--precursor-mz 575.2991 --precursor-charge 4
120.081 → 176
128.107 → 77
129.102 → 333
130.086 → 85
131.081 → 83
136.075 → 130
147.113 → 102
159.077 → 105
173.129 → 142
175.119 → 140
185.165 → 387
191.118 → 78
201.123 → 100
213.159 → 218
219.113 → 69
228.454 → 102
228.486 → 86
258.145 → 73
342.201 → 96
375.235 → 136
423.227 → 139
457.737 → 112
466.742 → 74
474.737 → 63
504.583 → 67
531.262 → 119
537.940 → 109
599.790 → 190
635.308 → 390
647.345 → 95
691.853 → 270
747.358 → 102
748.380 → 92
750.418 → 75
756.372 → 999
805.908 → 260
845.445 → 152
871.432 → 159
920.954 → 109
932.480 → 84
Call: VTSAVVGPSHEVQEQSSGPFKK
P(correct): 90%
Formula: C100H160N28O34; Precursor error: +0.9 ppm; Bonds covered: 6 of 21; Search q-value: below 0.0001; Taxon: Homo sapiens; Observed mass: 2297.167 Da
Assigned peaks: {"F immonium": 120.08, "y1-18": 129.10, "y1-17": 130.09, "y1": 147.11, "a2": 173.13, "b2": 201.12, "y18(3+)": 647.35, "y7": 750.42, "y16(2+)": 871.43, "y17(2+)": 920.95}

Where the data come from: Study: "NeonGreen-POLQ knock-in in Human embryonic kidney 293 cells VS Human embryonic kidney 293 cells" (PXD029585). The analysed material came from Homo sapiens. The sample: strain: HEK-293T; material: nuclear extract; extract: mNeonGreen-Trap immunoprecipitation. Proteins were proteolysed with trypsin. Acquisition: HCD on Orbitrap Exploris 480.